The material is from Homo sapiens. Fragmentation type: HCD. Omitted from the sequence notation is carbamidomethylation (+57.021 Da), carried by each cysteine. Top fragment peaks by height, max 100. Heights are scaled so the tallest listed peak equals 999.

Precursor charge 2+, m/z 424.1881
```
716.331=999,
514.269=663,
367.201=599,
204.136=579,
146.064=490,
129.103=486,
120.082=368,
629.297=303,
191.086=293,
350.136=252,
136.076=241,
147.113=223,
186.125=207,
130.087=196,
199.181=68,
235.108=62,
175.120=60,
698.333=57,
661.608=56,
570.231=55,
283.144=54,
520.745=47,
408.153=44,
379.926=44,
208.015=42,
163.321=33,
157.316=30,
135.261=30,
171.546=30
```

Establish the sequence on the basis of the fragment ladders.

From precursor m/z 424.1881 and charge 2+, the neutral mass comes to 846.362 Da.

Stepping through the y ions from the C-terminus, beginning from water plus a proton (19.018):
y1 147.113: +128.095 = K
y2 204.136: +57.023 = G
y3 367.201: +163.065 = Y
y4 514.269: +147.068 = F
y5 629.297: +115.028 = D
y6 716.331: +87.034 = S
From the last y ion to the whole peptide (MH+): 131.04 = M

MSDFYGK matches; calculated mass 846.358 Da.

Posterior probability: 99%
Ions assigned: 120.08 is immonium F, 129.10 is y1-H2O, 130.09 is y1-NH3, 136.08 is immonium Y, 147.11 is y1, 186.13 is y2-H2O, 191.09 is a2, 204.14 is y2, 350.14 is internal SDF, 367.20 is y3, 514.27 is y4, 629.30 is y5, 716.33 is y6